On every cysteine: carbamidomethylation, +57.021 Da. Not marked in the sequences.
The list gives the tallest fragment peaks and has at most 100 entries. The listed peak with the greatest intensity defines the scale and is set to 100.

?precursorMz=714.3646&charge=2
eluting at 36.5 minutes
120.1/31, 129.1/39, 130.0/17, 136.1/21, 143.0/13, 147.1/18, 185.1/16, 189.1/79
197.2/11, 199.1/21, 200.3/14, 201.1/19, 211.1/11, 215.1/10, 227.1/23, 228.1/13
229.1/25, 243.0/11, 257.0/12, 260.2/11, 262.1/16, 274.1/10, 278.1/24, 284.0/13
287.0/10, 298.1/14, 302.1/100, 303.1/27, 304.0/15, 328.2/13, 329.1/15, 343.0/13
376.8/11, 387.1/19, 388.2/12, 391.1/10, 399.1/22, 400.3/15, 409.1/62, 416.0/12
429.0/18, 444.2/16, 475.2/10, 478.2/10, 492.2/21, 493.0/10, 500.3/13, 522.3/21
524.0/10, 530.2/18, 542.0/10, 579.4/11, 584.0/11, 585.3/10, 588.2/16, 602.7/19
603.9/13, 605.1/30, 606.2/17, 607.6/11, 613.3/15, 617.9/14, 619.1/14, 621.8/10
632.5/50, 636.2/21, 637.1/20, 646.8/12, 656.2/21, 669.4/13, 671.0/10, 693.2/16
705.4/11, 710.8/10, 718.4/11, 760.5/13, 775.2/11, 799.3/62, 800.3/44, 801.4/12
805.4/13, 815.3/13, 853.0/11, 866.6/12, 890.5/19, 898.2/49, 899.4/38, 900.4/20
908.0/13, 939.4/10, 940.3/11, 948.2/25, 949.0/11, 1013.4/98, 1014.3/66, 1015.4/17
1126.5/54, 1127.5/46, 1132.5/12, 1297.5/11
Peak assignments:
147.1 → y1 +K
262.1 → y2 +D
409.1 → y3 +F
522.3 → y4 +I
636.2 → y5 +N
799.3 → y6 +Y
898.2 → y7 +V
1013.4 → y8 +D
1126.5 → y9 +L
189.1 → b2 +MG
302.1 → b3 +L
530.2 → b5 +LD
129.1 → y1-18
284.0 → b3-18
274.1 → a3
387.1 → a4
391.1 → y3-18 or y6-18^2
705.4 → p-18^2
120.1 → F immonium
136.1 → Y immonium
1014.3 → y8 iso1
1127.5 → y9 iso1
Possible identities:
* MGLLDVYNIFDK (firm, 99%)
Formula: C66H102N14O19S
Monoisotopic mass: 1426.7166 Da
Mass error: -1.4 ppm
Species: Drosophila melanogaster
Precursor neutral mass: 1426.715 Da
Order not fixed by the main ion series: M1-G2

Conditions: The study's record names Drosophila melanogaster and Homo sapiens. Digestion was done with trypsin. These spectra were measured on Orbitrap Fusion. Fragment m/z values are accurate only to about 0.5.